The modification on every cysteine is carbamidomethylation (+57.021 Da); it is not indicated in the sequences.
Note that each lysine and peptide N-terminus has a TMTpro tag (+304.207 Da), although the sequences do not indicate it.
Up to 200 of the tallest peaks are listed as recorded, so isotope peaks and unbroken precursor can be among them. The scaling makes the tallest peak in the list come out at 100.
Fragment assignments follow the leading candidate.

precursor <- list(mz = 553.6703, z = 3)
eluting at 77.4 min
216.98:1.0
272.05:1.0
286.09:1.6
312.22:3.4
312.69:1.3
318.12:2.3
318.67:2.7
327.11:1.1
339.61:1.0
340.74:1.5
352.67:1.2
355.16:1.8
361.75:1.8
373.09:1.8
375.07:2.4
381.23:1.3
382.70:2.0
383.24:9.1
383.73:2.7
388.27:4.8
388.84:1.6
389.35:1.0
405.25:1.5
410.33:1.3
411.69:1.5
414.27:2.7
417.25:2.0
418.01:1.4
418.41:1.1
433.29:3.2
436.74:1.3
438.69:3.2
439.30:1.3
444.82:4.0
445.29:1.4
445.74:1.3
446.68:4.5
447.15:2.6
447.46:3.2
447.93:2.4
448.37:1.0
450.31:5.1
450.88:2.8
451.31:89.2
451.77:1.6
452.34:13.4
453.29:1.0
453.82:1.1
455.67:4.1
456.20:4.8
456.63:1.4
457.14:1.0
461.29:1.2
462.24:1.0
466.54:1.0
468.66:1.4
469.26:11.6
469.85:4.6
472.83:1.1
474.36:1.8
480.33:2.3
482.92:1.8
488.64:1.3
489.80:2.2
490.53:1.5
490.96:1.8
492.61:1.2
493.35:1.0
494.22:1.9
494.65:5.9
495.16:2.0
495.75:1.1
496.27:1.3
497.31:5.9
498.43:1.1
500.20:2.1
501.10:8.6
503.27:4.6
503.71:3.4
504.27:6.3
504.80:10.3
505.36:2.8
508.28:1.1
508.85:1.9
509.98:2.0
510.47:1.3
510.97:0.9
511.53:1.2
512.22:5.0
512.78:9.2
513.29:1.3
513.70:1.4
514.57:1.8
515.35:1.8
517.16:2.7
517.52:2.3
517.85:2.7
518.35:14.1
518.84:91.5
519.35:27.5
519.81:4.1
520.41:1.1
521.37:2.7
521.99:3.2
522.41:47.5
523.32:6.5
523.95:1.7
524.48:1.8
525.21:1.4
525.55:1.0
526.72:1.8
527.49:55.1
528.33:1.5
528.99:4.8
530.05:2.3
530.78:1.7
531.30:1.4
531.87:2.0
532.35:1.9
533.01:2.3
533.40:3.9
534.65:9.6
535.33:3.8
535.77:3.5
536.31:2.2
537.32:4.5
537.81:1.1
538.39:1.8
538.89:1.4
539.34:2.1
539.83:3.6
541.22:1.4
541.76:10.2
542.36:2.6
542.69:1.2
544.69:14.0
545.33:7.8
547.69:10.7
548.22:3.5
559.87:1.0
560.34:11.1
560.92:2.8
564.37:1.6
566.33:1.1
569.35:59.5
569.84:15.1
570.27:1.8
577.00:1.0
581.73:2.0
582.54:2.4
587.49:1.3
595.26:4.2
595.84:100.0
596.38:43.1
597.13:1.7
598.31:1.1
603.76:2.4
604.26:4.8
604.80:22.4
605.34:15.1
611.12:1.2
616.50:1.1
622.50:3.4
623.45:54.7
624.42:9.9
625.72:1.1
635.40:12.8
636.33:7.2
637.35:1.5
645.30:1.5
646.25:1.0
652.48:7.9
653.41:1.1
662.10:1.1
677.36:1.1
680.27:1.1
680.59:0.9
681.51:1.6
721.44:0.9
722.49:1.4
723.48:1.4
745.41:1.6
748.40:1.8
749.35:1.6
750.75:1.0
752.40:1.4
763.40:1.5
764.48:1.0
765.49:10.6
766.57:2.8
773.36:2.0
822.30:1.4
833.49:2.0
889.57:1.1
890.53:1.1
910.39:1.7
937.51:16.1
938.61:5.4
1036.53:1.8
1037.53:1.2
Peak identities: 451.31 y1 +K | 522.41 y2 +A | 623.45 y3 +T | 504.80 y7²⁺ | 539.83 y8²⁺ +A | 652.48 b3 +IYA | 765.49 b4 +I | 383.24 b4²⁺ | 937.51 b6 +GD | 469.26 b6²⁺ | 518.84 b7²⁺ +V | 569.35 b8²⁺ +T | 604.80 b9²⁺ +A | 433.29 y1-H2O | 635.40 b3-NH3 | 560.34 b8-H2O²⁺ | 595.84 b9-H2O²⁺ | 547.69 precursor-H2O³⁺ | 523.32 y2 isotope | 653.41 b3 isotope | 766.57 b4 isotope | 938.61 b6 isotope
Best match: IYAIGDVTAK
Chance of being right: 0.99
Intensity explained: 50%
Bonds covered: 7 of 9
From protein: Dihydrolipoyl dehydrogenase (KY5_0322, A0A291Q0T0)
Species: Streptomyces formicae

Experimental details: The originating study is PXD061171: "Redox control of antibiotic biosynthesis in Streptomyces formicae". Species of origin: Streptomyces formicae. Sample details: material: whole-cell biomass; medium: SFM agar; time: 5 days growth. Protease for the digest: trypsin. The fragmentation method was CID, and the measurements were made on Orbitrap Eclipse. Fragment m/z values are accurate only to about 0.5.